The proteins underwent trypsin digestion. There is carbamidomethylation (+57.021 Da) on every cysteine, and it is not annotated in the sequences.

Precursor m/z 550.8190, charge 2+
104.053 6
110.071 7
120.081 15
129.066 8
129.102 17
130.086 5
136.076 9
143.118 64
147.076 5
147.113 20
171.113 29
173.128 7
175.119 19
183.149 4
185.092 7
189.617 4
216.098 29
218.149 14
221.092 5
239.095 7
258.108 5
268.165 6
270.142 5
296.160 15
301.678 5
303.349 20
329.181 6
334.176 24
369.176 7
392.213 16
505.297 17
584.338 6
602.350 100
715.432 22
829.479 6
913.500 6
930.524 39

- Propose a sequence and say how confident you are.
  AVTNLPLGSTK
Match confidence: 99%

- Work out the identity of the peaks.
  {"y1-H2O": 129.10, "y1-NH3": 130.09, "a2": 143.12, "y1": 147.11, "b2": 171.11, "internal TN": 216.10, "internal PLG": 268.17, "y6^2": 301.68, "internal TNL": 329.18, "b4-NH3": 369.18, "y4": 392.21, "y5": 505.30, "y6-H2O": 584.34, "y6": 602.35, "y7": 715.43, "y8": 829.48, "y9-NH3": 913.50, "y9": 930.52}

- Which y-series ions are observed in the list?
  y1, y4, y5, y6, y7, y8 and y9.

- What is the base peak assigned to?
  Identity of m/z 602.350: y6 - the last 6 residues (PLGSTK), charge 1+.

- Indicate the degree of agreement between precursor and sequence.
  The theoretical m/z is 550.8191, which gives an error of -0.3 ppm.

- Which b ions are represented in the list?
  b2.